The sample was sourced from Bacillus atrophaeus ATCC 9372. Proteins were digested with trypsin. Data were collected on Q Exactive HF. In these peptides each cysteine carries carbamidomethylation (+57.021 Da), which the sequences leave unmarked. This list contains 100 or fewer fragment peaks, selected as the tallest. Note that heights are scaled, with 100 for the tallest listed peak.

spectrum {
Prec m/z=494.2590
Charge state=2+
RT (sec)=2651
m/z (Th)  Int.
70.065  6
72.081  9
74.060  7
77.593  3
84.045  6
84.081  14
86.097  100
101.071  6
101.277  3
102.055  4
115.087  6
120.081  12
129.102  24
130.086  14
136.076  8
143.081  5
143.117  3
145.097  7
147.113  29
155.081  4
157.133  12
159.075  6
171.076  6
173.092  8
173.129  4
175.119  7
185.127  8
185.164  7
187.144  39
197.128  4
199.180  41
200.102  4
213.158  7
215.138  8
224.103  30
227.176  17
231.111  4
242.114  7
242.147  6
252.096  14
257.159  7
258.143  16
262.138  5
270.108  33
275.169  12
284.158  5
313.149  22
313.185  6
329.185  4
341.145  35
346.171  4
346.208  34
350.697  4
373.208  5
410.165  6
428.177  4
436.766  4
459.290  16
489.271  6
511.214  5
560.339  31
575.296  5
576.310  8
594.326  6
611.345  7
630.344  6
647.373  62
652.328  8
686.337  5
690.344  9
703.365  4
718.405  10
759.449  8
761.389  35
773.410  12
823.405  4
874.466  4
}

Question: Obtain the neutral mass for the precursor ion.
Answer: Neutral mass = 2 × (m/z − 1.00728) = 986.503 Da.

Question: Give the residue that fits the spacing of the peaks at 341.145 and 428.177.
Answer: Subtraction gives 87.032, which matches the residue mass of serine (S) (87.032).

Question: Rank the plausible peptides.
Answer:
- (-17.03)-QSAASTIAQK (0.99)

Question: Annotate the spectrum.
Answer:
m/z 86.097: L/I immonium
m/z 647.373: y6
m/z 187.144: int. TI-28
m/z 341.145: b4
m/z 346.208: y3
m/z 270.108: b3
m/z 560.339: y5
m/z 147.113: y1
m/z 129.102: y1-18
m/z 313.149: a4
m/z 258.143: y2-17
m/z 459.290: y4
m/z 130.086: y1-17
m/z 252.096: b3-18
m/z 84.081: K-17 immonium
m/z 157.133: int. IA-28
m/z 275.169: y2
m/z 718.405: y7
m/z 185.127: int. IA
m/z 215.138: int. TI
m/z 257.159: y2-18
m/z 242.114: a3
m/z 74.060: T immonium
m/z 84.045: a1
m/z 171.076: a2
m/z 115.087: int. AA-28
m/z 410.165: b5-18
m/z 313.185: int. IAQ
m/z 101.071: Q immonium
m/z 630.344: y6-17
m/z 159.075: int. SA
m/z 511.214: b6-18
m/z 373.208: int. ASTI
m/z 143.081: int. AA
m/z 200.102: int. AQ
m/z 428.177: b5
m/z 197.128: int. TI-18
m/z 350.697: y7-18(2+)
m/z 329.185: y3-17

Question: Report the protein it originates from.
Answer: Pyruvate dehydrogenase E1 component subunit alpha (BATR1942_05060, A0ABN3Z841), residues 216 to 225.

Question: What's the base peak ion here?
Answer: m/z 86.097 is due to L/I immonium, that is, the immonium ion of leucine or isoleucine.